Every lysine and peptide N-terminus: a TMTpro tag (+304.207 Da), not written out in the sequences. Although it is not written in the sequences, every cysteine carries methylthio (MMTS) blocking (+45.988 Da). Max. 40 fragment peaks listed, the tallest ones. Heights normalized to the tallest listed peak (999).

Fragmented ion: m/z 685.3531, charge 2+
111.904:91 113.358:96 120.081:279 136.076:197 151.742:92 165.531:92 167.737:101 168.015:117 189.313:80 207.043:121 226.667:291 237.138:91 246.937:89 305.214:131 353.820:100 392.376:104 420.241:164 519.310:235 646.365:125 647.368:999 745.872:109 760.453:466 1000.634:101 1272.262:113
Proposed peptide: DVQIILESC, probability 0.98
Elemental formula: C52[13C]7H101N11[15N]2O19S2
Precursor mass error: -2.7 ppm
Matched intensity: 48%
Cleavages seen: 5 of 8
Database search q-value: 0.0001
Source protein: Staphylococcal nuclease domain-containing protein 1 (SND1, Q7KZF4)
Protein positions: 260-268
Taxon: Homo sapiens
Ion assignments: y1 (168.015), b1 (420.241), b2 (519.310), b3 (647.368), b4 (760.453), intact tag (305.214)

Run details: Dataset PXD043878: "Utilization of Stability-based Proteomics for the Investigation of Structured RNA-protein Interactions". Material from Homo sapiens was analysed. The sample: strain: LNCaP; material: nuclear lysate. Protease for the digest: trypsin. Mass spectrometer: Orbitrap Exploris 480. Fragmentation method: HCD.